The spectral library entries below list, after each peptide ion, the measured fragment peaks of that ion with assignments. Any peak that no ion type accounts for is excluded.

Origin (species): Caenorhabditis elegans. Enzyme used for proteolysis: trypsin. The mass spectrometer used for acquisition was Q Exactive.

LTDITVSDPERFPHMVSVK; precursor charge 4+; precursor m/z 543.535
173.128 | 38 "int. TV-CO";
187.144 | 56 "a2";
197.128 | 16 "b2-H2O";
201.123 | 88 "int. TV";
215.139 | 66 "b2";
229.118 | 35 "int. DI";
312.155 | 34 "b3-H2O";
333.212 | 15 "y3";
432.280 | 5 "y4";
442.903 | 15 "y11+++";
663.852 | 100 "y11++";
721.361 | 13 "y12++";
764.881 | 82 "y13++";
814.415 | 44 "y14++";
864.940 | 100 "y15++";
921.480 | 14 "y16++"
Confidence: 99%

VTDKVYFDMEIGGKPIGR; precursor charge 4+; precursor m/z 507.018
173.129 | 38 "a2";
175.119 | 41 "y1";
201.124 | 26 "b2";
342.711 | 30 "y7++";
376.117 | 13 "int. DME";
399.253 | 35 "y8++";
442.278 | 88 "y4";
454.770 | 6 "y9-H2O++";
463.774 | 13 "y9++";
529.298 | 20 "y10++";
543.313 | 13 "b5";
570.639 | 13 "y15+++";
586.809 | 19 "y11++";
627.393 | 19 "y6";
642.662 | 16 "y17+++";
660.343 | 34 "y12++";
684.414 | 100 "y7";
741.876 | 44 "y13++";
742.383 | 52 "y13++ M+1";
797.497 | 41 "y8";
926.539 | 16 "y9";
968.469 | 14 "b8"
Confidence: 99%

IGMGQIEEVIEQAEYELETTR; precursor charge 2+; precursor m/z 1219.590
377.216 | 14 "y3";
470.207 | 12 "b5-NH3";
487.234 | 19 "b5";
506.257 | 13 "y4";
619.334 | 13 "y5";
729.363 | 10 "b7";
748.387 | 11 "y6";
840.383 | 12 "b8-H2O";
1040.502 | 18 "y8";
1070.575 | 15 "b10";
1111.520 | 18 "y9";
1239.586 | 33 "y10";
1368.634 | 100 "y11";
1481.711 | 78 "y12";
1580.788 | 20 "y13";
1838.852 | 53 "y15";
1951.947 | 18 "y16"
Confidence: 99%

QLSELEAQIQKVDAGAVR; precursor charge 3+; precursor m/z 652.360
214.155 | 39 "a2";
311.135 | 6 "int. EAQ-H2O";
312.155 | 18 "b3-NH3";
329.146 | 8 "int. EAQ";
402.244 | 15 "y4";
441.197 | 17 "b4-NH3";
463.265 | 6 "y9-H2O++";
473.286 | 54 "y5";
554.293 | 8 "b5-NH3";
584.328 | 17 "y11-NH3++";
588.308 | 50 "y6";
628.358 | 41 "y12++";
646.672 | 100 "prec-NH3+++";
682.343 | 22 "b6-H2O";
687.378 | 59 "y7";
692.884 | 38 "y13++";
749.423 | 44 "y14++";
815.469 | 46 "y8";
857.462 | 68 "y16++";
881.436 | 21 "b8-H2O";
943.529 | 53 "y9";
1056.622 | 19 "y10"
Confidence: 99%